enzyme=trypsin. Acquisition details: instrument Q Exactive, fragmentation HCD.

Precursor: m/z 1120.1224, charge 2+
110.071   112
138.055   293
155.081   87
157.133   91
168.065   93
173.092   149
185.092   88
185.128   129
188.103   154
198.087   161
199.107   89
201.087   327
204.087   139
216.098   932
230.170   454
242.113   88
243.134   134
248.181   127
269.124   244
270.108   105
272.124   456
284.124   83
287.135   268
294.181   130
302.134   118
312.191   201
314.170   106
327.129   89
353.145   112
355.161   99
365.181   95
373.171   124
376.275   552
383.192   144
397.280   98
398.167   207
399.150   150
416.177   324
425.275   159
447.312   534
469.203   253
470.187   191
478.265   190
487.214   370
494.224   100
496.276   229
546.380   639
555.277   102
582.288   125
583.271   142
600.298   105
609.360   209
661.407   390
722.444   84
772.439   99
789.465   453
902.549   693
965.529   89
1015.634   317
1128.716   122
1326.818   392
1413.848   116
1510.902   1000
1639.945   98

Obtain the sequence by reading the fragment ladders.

The precursor ion at m/z 1120.1224 carries charge 2+, so its neutral mass is 2238.230 Da.

From a start of water plus a proton (19.018), the y ions read from the C-terminal end:
y1 376.275: +357.257 = K(+229.16)
y2 447.312: +71.037 = A
y3 546.380: +99.068 = V
y4 661.407: +115.027 = D
y5 789.465: +128.058 = Q
y6 902.549: +113.084 = L/I
y7 1015.634: +113.085 = L/I
y8 1128.716: +113.082 = L/I
y10 1326.818: +198.102 = a gap consistent with P + T
y11 1413.848: +87.030 = S
y12 1510.902: +97.054 = P
y13 1639.945: +129.043 = E
From the end of the y ladder to the whole peptide (MH+): 599.29 = a gap, not read here

b ladder, read from the N-terminal end, beginning with a proton (1.007):
b2 216.098: +215.091 = a gap consistent with N + T, or Q + S
b3 287.135: +71.037 = A
b4 416.177: +129.042 = E
b5 487.214: +71.037 = A
b6 600.298: +113.084 = L/I

The steps fix {215.091}AEALEPS{198.102}LLLQDVAK(tmt), where a mass stands for residues that they leave open. L = Leu or Ile.

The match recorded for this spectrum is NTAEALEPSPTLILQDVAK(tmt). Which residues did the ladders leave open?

NT weighs 215.091, for the gap of 215.091.
PT weighs 198.100, for the gap of 198.102.
Whole peptide: calculated 2238.231 Da, measured 2238.230.

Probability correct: 99%
Interpreted peaks:
mz,ion
155.081,internal-TA-H2O
157.133,internal-AL-CO
173.092,internal-TA
185.092,internal-PS
185.128,internal-AL
188.103,a2
198.087,b2-H2O
199.107,internal-PT
201.087,internal-AE
216.098,b2
230.170,intact tag
243.134,internal-LE
269.124,b3-H2O
270.108,b3-NH3
272.124,internal-AEA
284.124,internal-TAE-H2O
287.135,b3
294.181,internal-PTL-H2O
302.134,internal-TAE
312.191,internal-PTL
314.170,internal-EAL
373.171,internal-TAEA
376.275,y1
383.192,internal-PSPT
398.167,b4-H2O
399.150,b4-NH3
416.177,b4
425.275,internal-PTLI
447.312,y2
469.203,b5-H2O
470.187,b5-NH3
487.214,b5
496.276,internal-PSPTL
546.380,y3
582.288,b6-H2O
583.271,b6-NH3
600.298,b6
609.360,internal-PSPTLI
661.407,y4
772.439,y5-NH3
789.465,y5
902.549,y6
1015.634,y7
1128.716,y8
1326.818,y10
1413.848,y11
1510.902,y12
1639.945,y13